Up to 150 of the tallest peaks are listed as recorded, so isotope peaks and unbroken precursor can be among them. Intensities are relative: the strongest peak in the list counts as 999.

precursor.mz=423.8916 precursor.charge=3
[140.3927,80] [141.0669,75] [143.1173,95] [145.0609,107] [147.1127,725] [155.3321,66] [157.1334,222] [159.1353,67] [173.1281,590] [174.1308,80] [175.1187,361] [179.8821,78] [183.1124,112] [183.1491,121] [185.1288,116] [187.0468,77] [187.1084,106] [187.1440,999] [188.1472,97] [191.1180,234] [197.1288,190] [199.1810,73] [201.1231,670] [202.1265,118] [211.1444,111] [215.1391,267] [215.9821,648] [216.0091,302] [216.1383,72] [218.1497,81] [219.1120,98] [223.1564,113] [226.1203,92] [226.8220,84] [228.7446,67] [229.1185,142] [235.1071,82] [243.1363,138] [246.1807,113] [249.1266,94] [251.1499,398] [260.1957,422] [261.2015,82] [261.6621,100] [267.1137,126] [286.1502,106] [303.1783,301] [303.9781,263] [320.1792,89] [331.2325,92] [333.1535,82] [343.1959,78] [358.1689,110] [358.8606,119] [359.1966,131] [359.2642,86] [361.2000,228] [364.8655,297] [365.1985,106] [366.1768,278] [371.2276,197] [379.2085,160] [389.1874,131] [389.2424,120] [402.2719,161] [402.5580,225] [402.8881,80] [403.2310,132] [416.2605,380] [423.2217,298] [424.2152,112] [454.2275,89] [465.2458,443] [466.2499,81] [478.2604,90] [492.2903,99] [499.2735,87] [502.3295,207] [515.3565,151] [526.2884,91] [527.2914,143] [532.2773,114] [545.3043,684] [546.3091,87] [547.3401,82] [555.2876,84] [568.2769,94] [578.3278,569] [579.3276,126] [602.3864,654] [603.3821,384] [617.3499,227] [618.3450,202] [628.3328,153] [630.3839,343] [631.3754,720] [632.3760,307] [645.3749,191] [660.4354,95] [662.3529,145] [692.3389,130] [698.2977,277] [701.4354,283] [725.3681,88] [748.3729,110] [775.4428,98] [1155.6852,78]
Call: LHDVLM[Oxidation]ELQR
Assignment confidence: 99%
Modified residues: oxidation on M6
Theoretical neutral mass: 1268.6547 Da
Explained intensity: 21%
Bond coverage: 8 of 9
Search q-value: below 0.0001
Protein: Utrophin (UTRN, A0AAA9TJR2)
Location: 420-429
Protein's organism: Bos taurus
Peaks accounted for: y(1) 175.1187 | y(2) 303.1783 | y(3) 416.2605 | y(4) 545.3043 | y(5) 692.3389 | b(2) 251.1499 | b(3) 366.1768 | b(4) 465.2458 | b(5) 578.3278 | b(6) 725.3681 | y(2)-17 286.1502 | y(4)-18 527.2914 | a(2) 223.1564 | p-64^3+ 402.5580 | b(4) iso1 466.2499 | y(4) iso1 546.3091 | b(5) iso1 579.3276

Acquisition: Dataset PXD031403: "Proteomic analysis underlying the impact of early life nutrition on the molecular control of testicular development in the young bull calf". Derived from Bos taurus. Proteolysis was carried out with trypsin. The instrument was Q Exactive, and the fragmentation method was HCD.